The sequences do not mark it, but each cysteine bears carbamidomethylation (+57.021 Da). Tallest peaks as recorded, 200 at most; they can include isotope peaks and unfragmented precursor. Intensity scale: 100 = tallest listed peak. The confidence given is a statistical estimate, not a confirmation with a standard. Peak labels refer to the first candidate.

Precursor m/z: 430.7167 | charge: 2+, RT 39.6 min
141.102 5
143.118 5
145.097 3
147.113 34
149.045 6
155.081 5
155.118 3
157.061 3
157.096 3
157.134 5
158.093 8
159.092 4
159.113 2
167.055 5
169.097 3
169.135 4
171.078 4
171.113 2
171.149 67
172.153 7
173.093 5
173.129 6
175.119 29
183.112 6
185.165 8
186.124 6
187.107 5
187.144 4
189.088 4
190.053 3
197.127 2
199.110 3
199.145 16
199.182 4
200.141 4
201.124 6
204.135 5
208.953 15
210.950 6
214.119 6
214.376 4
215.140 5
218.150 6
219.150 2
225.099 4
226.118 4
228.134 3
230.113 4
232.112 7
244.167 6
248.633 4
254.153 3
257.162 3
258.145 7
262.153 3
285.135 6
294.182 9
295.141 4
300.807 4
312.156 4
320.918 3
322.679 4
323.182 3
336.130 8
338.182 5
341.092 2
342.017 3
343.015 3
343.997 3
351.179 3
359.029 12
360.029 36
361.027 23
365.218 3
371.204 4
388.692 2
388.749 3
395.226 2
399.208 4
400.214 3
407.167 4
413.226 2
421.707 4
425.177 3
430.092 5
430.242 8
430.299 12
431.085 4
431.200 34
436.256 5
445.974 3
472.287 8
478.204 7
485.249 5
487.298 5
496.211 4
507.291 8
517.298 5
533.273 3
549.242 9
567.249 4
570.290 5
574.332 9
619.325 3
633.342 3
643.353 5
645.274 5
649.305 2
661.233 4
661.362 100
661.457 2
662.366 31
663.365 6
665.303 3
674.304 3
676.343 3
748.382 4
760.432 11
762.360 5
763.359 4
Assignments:
| m/z | ion |
|---|---|
| 147.113 | y1 |
| 294.182 | y2 |
| 365.218 | y3 |
| 436.256 | y4 |
| 507.291 | y5 |
| 254.153 | y5²⁺ |
| 322.679 | y6²⁺ |
| 425.177 | b4 |
| 496.211 | b5 |
| 567.249 | b6 |
| 336.130 | b3-H2O |
| 407.167 | b4-H2O |
| 478.204 | b5-H2O |
| 549.242 | b6-H2O |
| 189.088 | a2 |
| 421.707 | p-H2O²⁺ |
What it could be: {"ESHAAAFK": "99%"}
Molecular formula: C38H57N11O12
Mass error: +0.0 ppm
Share of listed intensity explained: 13%
Neutral mass: 859.419 Da
Order not shown by the fragments: E1-S2

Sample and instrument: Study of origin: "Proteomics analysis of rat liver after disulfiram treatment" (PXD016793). Taxon: Rattus norvegicus. Sample conditions: strain: Sprague-Dawley; material: liver; treatment: none (standard diet alone); dose: 0 mg/kg body weight; medium: standard diet; time: 12 weeks. Enzyme: trypsin. For these measurements the instrument was Q Exactive and fragmentation was done by HCD.